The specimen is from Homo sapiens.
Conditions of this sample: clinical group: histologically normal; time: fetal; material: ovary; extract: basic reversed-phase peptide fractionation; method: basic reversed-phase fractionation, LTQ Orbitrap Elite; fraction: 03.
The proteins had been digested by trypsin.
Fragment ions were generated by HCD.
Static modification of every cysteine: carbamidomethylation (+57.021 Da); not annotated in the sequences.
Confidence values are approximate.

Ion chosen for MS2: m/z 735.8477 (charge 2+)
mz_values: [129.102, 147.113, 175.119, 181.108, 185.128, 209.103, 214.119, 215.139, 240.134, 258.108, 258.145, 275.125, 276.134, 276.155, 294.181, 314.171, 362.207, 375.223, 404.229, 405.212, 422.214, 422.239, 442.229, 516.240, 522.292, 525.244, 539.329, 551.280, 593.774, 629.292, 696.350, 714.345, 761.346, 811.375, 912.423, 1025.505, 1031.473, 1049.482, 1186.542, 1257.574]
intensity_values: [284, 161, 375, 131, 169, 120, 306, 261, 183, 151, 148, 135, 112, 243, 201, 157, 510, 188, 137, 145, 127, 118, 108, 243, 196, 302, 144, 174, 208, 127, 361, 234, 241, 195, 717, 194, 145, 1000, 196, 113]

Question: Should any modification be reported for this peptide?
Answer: Yes. To be listed: carbamylation on the N-terminus.

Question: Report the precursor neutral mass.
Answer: Multiplying (m/z − 1.00728) by 2 gives a neutral mass of 1469.681 Da.

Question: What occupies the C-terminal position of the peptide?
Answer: Arginine [R].

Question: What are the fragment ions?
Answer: y8 = 1049.482, y7 = 912.423, internal TFI = 362.207, y1 = 175.119, y5 = 696.350, b2 = 214.119, y8^2 = 525.244, y8-H2O^2 = 516.240, y9^2 = 593.774, y9 = 1186.542, y6 = 811.375, y8-H2O = 1031.473, internal HH = 275.125, internal AH-CO = 181.108, y10^2 = 629.292, b4 = 422.214, internal AH = 209.103, y10 = 1257.574

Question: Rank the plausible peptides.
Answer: (carb)-AVAHHTDCTFIR (99%)

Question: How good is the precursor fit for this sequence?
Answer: Computed m/z 735.8490, giving -1.7 ppm error.

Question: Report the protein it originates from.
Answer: 26S proteasome regulatory subunit 8 (PSMC5, P62195), residues 202 to 213.

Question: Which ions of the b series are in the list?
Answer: b2 and b4.